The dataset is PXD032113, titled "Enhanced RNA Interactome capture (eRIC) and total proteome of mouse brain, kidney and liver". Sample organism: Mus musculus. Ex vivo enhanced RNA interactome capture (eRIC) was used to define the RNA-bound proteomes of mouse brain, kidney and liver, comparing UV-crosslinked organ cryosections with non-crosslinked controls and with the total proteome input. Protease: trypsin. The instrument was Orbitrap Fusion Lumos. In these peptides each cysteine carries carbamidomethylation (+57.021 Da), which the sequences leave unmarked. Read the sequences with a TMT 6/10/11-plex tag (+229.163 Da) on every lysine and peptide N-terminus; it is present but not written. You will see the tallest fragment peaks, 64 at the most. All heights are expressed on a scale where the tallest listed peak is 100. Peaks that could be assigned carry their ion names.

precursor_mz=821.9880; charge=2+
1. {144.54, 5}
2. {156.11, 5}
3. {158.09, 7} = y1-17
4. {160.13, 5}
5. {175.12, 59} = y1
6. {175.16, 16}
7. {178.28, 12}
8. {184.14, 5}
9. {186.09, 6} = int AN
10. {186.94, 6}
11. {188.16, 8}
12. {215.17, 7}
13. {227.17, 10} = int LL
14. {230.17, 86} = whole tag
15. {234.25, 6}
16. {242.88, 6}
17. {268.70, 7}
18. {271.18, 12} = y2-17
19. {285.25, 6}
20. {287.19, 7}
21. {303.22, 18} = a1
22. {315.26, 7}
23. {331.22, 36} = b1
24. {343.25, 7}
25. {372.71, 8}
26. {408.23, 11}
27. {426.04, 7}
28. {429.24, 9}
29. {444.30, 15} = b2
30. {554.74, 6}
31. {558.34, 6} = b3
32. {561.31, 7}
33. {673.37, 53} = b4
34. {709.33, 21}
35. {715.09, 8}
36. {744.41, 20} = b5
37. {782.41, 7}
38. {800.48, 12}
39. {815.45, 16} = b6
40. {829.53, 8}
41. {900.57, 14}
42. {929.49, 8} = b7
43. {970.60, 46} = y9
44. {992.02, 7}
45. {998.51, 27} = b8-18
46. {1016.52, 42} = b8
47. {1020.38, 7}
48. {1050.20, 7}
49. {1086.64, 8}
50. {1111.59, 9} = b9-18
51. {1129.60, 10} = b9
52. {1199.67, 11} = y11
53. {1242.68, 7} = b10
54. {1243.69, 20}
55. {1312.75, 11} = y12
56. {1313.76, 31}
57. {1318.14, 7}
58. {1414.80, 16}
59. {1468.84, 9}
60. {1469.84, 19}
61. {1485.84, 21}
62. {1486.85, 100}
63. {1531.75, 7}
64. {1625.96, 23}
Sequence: TLNDAANSLLIIR
Certainty: firm
Could also be: none
Mods: only the fixed ones
Formula: C69[13C]4H128N19[15N]O22
Error: -0.1 ppm
Explained intensity: 50%
Bond coverage: 11 of 12
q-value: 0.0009
Protein: Leucine-rich PPR motif-containing protein, mitochondrial (Lrpprc, Q6PB66)
Cleavage: one end was not made by the enzyme
Order not fixed by the main ion series: none